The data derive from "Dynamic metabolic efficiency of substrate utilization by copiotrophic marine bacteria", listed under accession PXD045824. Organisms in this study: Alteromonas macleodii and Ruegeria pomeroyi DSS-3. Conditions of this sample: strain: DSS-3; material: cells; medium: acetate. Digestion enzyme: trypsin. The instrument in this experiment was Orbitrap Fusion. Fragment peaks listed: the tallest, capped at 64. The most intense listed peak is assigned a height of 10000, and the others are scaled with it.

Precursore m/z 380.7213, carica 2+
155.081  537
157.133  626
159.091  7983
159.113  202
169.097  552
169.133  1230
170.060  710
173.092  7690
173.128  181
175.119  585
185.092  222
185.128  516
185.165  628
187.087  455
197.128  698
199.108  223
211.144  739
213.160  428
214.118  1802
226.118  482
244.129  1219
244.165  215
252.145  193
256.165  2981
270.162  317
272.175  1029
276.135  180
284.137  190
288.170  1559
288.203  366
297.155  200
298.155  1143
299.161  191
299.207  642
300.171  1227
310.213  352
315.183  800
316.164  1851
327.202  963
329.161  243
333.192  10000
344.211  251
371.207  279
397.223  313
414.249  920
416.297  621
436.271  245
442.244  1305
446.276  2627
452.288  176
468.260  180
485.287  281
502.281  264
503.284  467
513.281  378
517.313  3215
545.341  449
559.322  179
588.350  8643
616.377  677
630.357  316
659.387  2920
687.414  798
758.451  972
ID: TAAALWK
Certainty: 99%
Modified residues: none
Chemical formula: C36H57N9O9
Calculated monoisotopic mass: 759.4279 Da
Share of listed intensity explained: 75%
Bonds covered: 5 of 6
Protein: NAD(P) transhydrogenase subunit alpha (pntA, Q5LPM8)
Measured neutral mass: 759.428 Da
Peaks accounted for:
155.081  537 "b2-H2O"
157.133  626 "AL-CO internal"
159.091  7983 "W immonium"
159.113  202 "?"
169.097  552 "?"
169.133  1230 "?"
170.060  710 "?"
173.092  7690 "b2"
173.128  181 "?"
175.119  585 "?"
185.092  222 "?"
185.128  516 "AL internal"
185.165  628 "?"
187.087  455 "?"
197.128  698 "?"
199.108  223 "?"
211.144  739 "?"
213.160  428 "?"
214.118  1802 "AAA internal"
226.118  482 "b3-H2O"
244.129  1219 "b3"
244.165  215 "?"
252.145  193 "?"
256.165  2981 "AAL internal"
270.162  317 "?"
272.175  1029 "LW-CO internal"
276.135  180 "?"
284.137  190 "?"
288.170  1559 "?"
288.203  366 "?"
297.155  200 "b4-H2O"
298.155  1143 "?"
299.161  191 "?"
299.207  642 "?"
300.171  1227 "LW internal"
310.213  352 "?"
315.183  800 "y2-H2O"
316.164  1851 "y2-NH3"
327.202  963 "AAAL internal"
329.161  243 "?"
333.192  10000 "y2"
344.211  251 "?"
371.207  279 "ALW internal"
397.223  313 "?"
414.249  920 "?"
416.297  621 "?"
436.271  245 "?"
442.244  1305 "AALW internal"
446.276  2627 "y3"
452.288  176 "?"
468.260  180 "?"
485.287  281 "?"
502.281  264 "?"
503.284  467 "?"
513.281  378 "?"
517.313  3215 "y4"
545.341  449 "?"
559.322  179 "?"
588.350  8643 "y5"
616.377  677 "?"
630.357  316 "?"
659.387  2920 "y6"
687.414  798 "?"
758.451  972 "?"